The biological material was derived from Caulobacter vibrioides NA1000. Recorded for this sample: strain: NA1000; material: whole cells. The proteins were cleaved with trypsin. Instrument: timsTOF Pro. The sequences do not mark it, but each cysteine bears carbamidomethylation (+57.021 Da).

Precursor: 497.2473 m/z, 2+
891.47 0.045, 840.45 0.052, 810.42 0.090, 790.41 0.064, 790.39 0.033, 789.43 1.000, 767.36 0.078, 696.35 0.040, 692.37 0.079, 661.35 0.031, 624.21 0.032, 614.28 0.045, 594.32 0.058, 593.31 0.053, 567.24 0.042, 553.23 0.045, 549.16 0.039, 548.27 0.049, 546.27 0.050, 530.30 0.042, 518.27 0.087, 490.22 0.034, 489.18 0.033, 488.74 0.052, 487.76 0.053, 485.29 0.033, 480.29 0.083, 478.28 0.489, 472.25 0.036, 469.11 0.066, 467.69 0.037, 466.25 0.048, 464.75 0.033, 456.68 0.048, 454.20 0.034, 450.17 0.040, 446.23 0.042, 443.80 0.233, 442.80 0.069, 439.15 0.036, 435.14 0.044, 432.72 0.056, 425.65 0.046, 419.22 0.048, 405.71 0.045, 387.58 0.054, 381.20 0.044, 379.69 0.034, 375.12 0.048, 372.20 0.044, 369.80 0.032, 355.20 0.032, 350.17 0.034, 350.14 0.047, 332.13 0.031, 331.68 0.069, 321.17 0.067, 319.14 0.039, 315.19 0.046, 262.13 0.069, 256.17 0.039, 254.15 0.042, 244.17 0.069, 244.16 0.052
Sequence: GM(ox)PVDPHPK (almost certain, 99%)
Error: +5.1 ppm; Intensity explained: 38%; Backbone bonds with an ion: 5 of 8; Species: Caulobacter vibrioides; Order not fixed by the main ion series: G1-M2, P6-H7, P8-K9
Ions assigned:
y7: 789.43
y4: 478.28
y6: 692.37
y2: 244.17
y5: 593.31
p-17^2+: 488.74
int. PVDPH: 546.27